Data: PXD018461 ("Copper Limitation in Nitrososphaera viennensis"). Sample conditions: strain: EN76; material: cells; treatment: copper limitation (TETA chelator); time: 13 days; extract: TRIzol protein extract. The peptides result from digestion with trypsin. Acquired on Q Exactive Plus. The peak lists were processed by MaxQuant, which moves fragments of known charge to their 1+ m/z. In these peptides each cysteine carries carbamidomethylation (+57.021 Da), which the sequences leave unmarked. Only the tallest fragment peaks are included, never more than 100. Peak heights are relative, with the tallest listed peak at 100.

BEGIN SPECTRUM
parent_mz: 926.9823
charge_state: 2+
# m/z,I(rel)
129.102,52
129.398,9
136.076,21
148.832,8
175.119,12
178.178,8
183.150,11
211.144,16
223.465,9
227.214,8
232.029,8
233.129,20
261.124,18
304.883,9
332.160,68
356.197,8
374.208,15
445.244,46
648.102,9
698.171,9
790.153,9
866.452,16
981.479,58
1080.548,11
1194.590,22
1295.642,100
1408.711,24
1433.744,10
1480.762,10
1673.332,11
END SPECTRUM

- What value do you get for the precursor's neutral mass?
  From (m/z − 1.00728) × 2 we get 1851.950 Da.

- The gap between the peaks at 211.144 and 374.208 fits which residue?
  Peak-to-peak difference 163.064; matches tyrosine (Y), residue mass 163.063.

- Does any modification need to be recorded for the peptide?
  No, none.

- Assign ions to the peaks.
  175.119 y(1)
866.452 y(7)
981.479 y(8)
1080.548 y(9)
1194.590 y(10)
1295.642 y(11)
1408.711 y(12)
211.144 b(2)
374.208 b(3)
445.244 b(4)
356.197 b(3)-H2O
183.150 a(2)
233.129 int PY-CO
261.124 int PY
332.160 int PYA
136.076 immonium Y

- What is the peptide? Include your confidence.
  LPYALTNVDAVYAWTR - confident

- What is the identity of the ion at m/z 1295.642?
  The signal at m/z 1295.642 corresponds to y(11), namely the last 11 residues (TNVDAVYAWTR), charge 1+.

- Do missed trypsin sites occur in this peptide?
  None were missed.

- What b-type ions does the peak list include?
  b2, b3 and b4.

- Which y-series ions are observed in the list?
  y1, y7, y8, y9, y10, y11 and y12.